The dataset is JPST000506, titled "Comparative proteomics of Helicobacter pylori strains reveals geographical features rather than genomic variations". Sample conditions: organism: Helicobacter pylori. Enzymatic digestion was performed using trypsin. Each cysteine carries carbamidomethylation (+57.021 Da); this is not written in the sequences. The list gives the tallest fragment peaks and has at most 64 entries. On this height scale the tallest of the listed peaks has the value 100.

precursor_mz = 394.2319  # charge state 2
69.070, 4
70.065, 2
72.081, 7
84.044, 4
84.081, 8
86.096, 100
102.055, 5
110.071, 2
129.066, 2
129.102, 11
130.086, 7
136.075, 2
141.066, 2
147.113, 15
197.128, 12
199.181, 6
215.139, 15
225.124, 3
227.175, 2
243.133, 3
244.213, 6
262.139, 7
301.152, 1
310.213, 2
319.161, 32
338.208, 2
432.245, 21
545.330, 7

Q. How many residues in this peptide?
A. The peptide has 7 residues.

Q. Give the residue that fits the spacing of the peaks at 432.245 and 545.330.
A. The gap comes to 113.085. The residue that fits is leucine or isoleucine (L/I), residue mass 113.084.

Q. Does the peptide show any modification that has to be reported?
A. None to report.

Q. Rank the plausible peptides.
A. ELIIGDK
Match confidence: 0.98

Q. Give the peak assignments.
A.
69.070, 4 [?]
70.065, 2 [?]
72.081, 7 [?]
84.044, 4 [imm. E-H2O]
84.081, 8 [imm. K-NH3]
86.096, 100 [imm. L/I]
102.055, 5 [a1]
110.071, 2 [?]
129.066, 2 [?]
129.102, 11 [y1-H2O]
130.086, 7 [y1-NH3]
136.075, 2 [?]
141.066, 2 [?]
147.113, 15 [y1]
197.128, 12 [?]
199.181, 6 [int(LI-CO)]
215.139, 15 [a2]
225.124, 3 [b2-H2O]
227.175, 2 [int(LI)]
243.133, 3 [b2]
244.213, 6 [?]
262.139, 7 [y2]
301.152, 1 [y3-H2O]
310.213, 2 [?]
319.161, 32 [y3]
338.208, 2 [b3-H2O]
432.245, 21 [y4]
545.330, 7 [y5]

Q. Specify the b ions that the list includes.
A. b2.

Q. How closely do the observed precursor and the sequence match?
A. The mass error is +0.7 ppm, as the calculated m/z is 394.2316.

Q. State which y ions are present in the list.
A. y1, y2, y3, y4 and y5.

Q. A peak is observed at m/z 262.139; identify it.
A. The peak at m/z 262.139 comes from y2, that is, the last 2 residues (DK), charge 1+.